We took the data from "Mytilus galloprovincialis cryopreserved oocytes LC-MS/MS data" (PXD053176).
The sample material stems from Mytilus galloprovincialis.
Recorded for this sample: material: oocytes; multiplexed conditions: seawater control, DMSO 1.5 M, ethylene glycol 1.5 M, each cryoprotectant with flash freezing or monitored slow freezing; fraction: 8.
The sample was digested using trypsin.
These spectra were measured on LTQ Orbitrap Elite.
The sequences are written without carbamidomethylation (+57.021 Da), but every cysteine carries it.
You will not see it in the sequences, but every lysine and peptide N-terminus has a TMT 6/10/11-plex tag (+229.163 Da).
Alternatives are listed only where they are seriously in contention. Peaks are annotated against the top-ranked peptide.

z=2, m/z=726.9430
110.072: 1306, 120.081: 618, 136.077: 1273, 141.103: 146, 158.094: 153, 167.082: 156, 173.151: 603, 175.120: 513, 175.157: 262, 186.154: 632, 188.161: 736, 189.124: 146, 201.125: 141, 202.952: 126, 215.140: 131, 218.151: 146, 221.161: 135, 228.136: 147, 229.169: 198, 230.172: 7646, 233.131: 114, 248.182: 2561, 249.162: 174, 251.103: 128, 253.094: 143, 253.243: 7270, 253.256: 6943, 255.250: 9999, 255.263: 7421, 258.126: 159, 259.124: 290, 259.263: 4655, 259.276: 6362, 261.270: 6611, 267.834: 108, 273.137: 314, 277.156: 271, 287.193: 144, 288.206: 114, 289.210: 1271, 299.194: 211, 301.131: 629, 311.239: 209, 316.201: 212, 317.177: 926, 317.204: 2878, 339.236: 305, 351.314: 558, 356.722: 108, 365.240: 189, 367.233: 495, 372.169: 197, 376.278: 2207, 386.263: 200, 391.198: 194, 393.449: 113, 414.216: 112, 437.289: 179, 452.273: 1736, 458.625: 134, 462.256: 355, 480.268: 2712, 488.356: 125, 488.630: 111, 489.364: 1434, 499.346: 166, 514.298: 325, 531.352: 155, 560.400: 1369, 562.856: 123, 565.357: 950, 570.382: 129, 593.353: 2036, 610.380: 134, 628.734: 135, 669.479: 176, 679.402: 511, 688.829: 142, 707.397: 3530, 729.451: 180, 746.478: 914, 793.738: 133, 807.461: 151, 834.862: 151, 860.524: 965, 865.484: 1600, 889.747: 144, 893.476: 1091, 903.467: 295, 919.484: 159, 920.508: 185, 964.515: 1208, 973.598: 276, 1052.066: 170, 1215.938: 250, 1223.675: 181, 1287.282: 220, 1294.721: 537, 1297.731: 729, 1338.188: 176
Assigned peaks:
376.278	y1
489.364	y2
560.400	y3
746.478	y4
860.524	y5
317.204	b1
480.268	b2
593.353	b3
707.397	b4
893.476	b5
964.515	b6
729.451	y4-NH3
462.256	b2-H2O
289.210	a1
452.273	a2
565.357	a3
679.402	a4
865.484	a5
372.169	int(NWA)
391.198	int(YLN)
414.216	int(LNW)
136.077	imm. Y
230.172	whole tag
Likeliest peptide: SYLNWALK
P(correct): 0.90
PTMs: only the fixed ones | Formula: C64[13C]8H111N13[15N]2O16 | Theoretical neutral mass: 1451.8542 Da | Mass error: +11.8 ppm | Intensity explained: 34% | Backbone bonds with an ion: 7 of 7 | Protein: Acyl-CoA dehydrogenase family member 10 (MGAL_10B017474, A0A8B6GBP5) | Position in protein: 269-276 | Precursor neutral mass: 1451.871 Da